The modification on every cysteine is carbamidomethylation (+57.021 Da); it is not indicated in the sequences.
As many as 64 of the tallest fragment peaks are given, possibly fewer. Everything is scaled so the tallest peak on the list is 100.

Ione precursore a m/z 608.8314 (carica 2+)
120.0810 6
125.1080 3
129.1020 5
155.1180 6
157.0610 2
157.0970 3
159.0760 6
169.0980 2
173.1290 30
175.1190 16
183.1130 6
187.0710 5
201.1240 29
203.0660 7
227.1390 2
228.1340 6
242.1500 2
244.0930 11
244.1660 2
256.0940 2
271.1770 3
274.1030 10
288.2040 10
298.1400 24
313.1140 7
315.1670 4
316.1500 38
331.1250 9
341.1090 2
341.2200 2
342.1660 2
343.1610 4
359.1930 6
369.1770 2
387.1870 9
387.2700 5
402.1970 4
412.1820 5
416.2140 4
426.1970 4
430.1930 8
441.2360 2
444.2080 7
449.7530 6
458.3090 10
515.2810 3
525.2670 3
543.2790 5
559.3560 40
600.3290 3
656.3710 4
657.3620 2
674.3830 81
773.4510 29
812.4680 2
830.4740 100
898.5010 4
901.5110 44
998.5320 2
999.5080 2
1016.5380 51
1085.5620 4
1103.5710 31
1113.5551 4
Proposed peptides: {"LSDAGVDTAVIR": "99%"}
Modifications: none
Mass error: +1.9 ppm
Backbone bonds with an ion: 11 of 11
Peak assignments:
830.47  y(8)
674.38  y(6)
1016.54  y(10)
901.51  y(9)
559.36  y(5)
316.15  b(3)
1103.57  y(11)
173.13  a(2)
773.45  y(7)
201.12  b(2)
298.14  b(3)-H2O
175.12  y(1)
244.09  int. DAG
458.31  y(4)
274.10  int. SDA
288.20  y(2)
387.19  b(4)
331.13  int. SDAG
203.07  int. SD
444.21  b(5)
159.08  int. DA-CO
359.19  a(4)
228.13  int. AGV
183.11  b(2)-H2O
129.10  int. GV-CO
187.07  int. DA
387.27  y(3)
543.28  b(6)
343.16  int. DAGV
416.21  a(5)
656.37  y(6)-H2O
1085.56  y(11)-H2O
426.20  b(5)-H2O
271.18  y(2)-NH3
157.10  int. GV
525.27  b(6)-H2O
515.28  a(6)
369.18  b(4)-H2O
256.09  int. SDA-H2O
812.47  y(8)-H2O
999.51  y(10)-NH3
657.36  y(6)-NH3
998.53  y(10)-H2O

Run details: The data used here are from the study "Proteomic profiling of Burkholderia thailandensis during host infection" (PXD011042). Species in the dataset: Homo sapiens and Burkholderia thailandensis. Recorded for this sample: extract: total lysate (input); fraction: gel band 9. The proteins were cleaved with trypsin. Run on Q Exactive.